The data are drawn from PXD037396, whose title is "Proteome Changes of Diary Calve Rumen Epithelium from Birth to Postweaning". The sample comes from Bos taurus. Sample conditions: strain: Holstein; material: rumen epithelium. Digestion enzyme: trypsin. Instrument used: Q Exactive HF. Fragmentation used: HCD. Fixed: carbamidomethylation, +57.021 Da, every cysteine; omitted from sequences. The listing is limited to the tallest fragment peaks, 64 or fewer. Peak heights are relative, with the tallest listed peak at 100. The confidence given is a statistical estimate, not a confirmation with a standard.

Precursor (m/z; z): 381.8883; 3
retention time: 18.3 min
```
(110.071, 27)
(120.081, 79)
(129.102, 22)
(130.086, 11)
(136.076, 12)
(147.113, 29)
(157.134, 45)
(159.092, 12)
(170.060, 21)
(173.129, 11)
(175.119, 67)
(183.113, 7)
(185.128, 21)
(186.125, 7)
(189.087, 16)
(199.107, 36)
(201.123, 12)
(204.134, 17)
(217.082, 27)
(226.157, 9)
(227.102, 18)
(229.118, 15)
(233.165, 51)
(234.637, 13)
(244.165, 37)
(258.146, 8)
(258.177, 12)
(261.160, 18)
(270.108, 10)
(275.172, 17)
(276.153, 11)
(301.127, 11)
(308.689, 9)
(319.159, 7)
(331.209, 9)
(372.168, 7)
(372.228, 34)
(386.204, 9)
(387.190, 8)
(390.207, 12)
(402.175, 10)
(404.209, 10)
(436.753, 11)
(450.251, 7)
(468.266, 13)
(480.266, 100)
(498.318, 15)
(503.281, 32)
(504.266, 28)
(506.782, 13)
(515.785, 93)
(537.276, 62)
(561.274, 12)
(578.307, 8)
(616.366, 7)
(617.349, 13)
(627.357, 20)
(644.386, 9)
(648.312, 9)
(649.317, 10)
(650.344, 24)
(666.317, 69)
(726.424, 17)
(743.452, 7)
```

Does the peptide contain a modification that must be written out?
No, none to report.

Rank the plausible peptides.
LASEVEALRR
Conf.: confident, 99%

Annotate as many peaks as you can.
y1 175.119, y4(2+) 258.177, y5 644.386, y6 743.452, y6(2+) 372.228, y7(2+) 436.753, y8(2+) 480.266, y9(2+) 515.785, b2 185.128, y4-17 498.318, y5-17 627.357, y6-17 726.424, y9-18(2+) 506.782, a2 157.134, a3 244.165, int. ASEV 387.190

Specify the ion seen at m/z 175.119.
m/z 175.119: y1, the last residue (R), charge 1+.

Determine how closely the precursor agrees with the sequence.
With a calculated m/z of 381.8875, the error comes to +2.0 ppm.